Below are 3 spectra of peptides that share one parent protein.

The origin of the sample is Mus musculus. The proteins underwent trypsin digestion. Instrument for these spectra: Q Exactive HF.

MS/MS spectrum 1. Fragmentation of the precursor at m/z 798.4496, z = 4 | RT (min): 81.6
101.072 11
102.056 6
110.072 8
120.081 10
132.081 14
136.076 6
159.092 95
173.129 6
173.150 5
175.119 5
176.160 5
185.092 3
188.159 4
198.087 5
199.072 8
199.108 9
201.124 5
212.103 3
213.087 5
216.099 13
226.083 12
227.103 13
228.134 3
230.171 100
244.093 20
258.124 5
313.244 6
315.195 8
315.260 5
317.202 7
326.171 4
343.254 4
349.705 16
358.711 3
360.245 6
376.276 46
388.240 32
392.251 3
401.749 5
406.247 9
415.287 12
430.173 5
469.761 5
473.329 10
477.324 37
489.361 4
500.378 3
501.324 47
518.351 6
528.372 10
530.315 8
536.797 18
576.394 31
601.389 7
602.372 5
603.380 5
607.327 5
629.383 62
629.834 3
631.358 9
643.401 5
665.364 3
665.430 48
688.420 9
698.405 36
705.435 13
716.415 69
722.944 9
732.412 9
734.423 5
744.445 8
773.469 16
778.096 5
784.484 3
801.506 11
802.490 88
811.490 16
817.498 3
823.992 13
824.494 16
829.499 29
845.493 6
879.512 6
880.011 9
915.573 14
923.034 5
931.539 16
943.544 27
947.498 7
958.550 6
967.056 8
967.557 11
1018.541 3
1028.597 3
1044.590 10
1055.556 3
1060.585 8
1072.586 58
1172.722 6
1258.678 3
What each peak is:
- intact tag, 230.17
- immonium W, 159.09
- y5+, 802.49
- b5+, 716.42
- b4+, 629.38
- b8+, 1072.59
- y8++, 665.43
- b3+, 501.32
- y1+, 376.28
- y2+, 477.32
- b5-H2O+, 698.41
- b2+, 388.24
- y3+, 576.39
- b6+, 829.50
- b7+, 943.54
- NE internal, 244.09
- y11++ 13C, 824.49
- b6-H2O+, 811.49
- y10++, 773.47
- y13++, 931.54
- y6+, 915.57
- PE internal, 227.10
- y4+, 705.44
- y11++, 823.99
- QS internal, 216.10
- NE-H2O internal, 226.08
- GK[TMT6plex] internal, 415.29
- a6+, 801.51
- y14++ 13C, 967.56
- immonium Q, 101.07
- a8+, 1044.59
- a3+, 473.33
- GK[TMT6plex]L internal, 528.37
- a5+, 688.42
- y12-NH3++ 13C, 880.01
- y9++, 722.94
- TDGK[TMT6plex] internal, 631.36
- PE-CO internal, 199.11
- DGK[TMT6plex] internal, 530.32
- y14++, 967.06
- a4+, 601.39
- b1+, 317.20
- y12-NH3++, 879.51
- y14-NH3++, 958.55
- immonium E, 102.06
- a2+, 360.25
- SI-CO internal, 173.13
- NEW internal, 430.17
- y5++, 401.75
- SI internal, 201.12
- QS-H2O internal, 198.09
- WA internal, 258.12
- DGK[TMT6plex]L internal, 643.40
- PEV internal, 326.17
- IN internal, 228.13
- y5-H2O+, 784.48
- b8-NH3+, 1055.56
Peptide call: [TMT6plex]-SALQSINEWASQTTDGK[TMT6plex]LPEVTK[TMT6plex]
Reliability: firm, 99%

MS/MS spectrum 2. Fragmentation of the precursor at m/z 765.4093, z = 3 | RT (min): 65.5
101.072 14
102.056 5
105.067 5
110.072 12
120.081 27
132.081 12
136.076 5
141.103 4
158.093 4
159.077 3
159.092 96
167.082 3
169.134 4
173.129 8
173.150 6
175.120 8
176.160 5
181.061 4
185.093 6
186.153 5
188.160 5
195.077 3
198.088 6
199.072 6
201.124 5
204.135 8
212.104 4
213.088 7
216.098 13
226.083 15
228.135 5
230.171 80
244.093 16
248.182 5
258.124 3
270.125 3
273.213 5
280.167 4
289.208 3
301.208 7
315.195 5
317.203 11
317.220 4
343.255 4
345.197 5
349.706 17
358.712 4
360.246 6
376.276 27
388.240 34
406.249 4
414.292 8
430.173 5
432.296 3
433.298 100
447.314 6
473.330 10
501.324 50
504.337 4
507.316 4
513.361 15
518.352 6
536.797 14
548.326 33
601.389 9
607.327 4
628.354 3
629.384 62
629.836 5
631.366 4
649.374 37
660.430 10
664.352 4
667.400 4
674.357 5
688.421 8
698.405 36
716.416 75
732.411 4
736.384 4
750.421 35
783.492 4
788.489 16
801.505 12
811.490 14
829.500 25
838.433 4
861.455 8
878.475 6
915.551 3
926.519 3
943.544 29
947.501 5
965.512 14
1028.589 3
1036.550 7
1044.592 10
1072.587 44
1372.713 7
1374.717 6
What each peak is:
- y2+, 433.30
- immonium W, 159.09
- intact tag, 230.17
- b5+, 716.42
- b4+, 629.38
- b3+, 501.32
- b8+, 1072.59
- y4+, 649.37
- b5-H2O+, 698.41
- y5+, 750.42
- b2+, 388.24
- y3+, 548.33
- b7+, 943.54
- y1+, 376.28
- b6+, 829.50
- NE internal, 244.09
- NE-H2O internal, 226.08
- y7+, 965.51
- b6-H2O+, 811.49
- immonium Q, 101.07
- QS internal, 216.10
- a6+, 801.51
- b1+, 317.20
- a8+, 1044.59
- a3+, 473.33
- a4+, 601.39
- a5+, 688.42
- y6-NH3+, 861.46
- SI-CO internal, 173.13
- y8+, 1036.55
- y6+, 878.48
- a2+, 360.25
- QS-H2O internal, 198.09
- immonium E, 102.06
- y7-H2O+, 947.50
- NEW internal, 430.17
- SI internal, 201.12
- IN internal, 228.14
- y5-H2O+, 732.41
- y4-H2O+, 631.37
- AS internal, 159.08
- WA internal, 258.12
- b7-NH3+, 926.52
- a7+, 915.55
- a1+, 289.21
Peptide call: [TMT6plex]-SALQSINEWASQTTDGK[TMT6plex]
Reliability: firm, 99%

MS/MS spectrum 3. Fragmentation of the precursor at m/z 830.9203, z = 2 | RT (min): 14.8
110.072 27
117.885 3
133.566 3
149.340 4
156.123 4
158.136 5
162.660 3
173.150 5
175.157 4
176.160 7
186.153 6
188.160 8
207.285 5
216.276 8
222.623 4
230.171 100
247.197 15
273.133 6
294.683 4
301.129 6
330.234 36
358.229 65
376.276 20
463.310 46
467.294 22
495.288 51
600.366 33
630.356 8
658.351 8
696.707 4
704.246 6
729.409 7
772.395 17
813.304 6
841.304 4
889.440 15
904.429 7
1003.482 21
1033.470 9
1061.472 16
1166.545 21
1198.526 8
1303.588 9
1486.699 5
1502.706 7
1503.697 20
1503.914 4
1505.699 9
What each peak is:
- intact tag, 230.17
- b1+, 358.23
- b2+, 495.29
- y2+, 463.31
- a1+, 330.23
- y3+, 600.37
- immonium H, 110.07
- a2+, 467.29
- y6+, 1003.48
- y7+, 1166.55
- y1+, 376.28
- b4+, 772.40
- b6+, 1061.47
- y5+, 889.44
- a6+, 1033.47
- b7+, 1198.53
- a3+, 630.36
- b3+, 658.35
- y4+, 729.41
- HY internal, 301.13
- HY-CO internal, 273.13
Peptide call: [TMT6plex]-QHYNC[Carbamidomethyl]EHSK[TMT6plex]
Reliability: firm, 99%

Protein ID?
Serpin H1 (Serpinh1, P19324).

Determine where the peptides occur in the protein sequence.
QHYNCEHSK (151-159), SALQSINEWASQTTDGK (167-183), SALQSINEWASQTTDGKLPEVTK (167-189).

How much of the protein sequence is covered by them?
Of the 417 residues in the protein, the peptides cover 32, or 8%.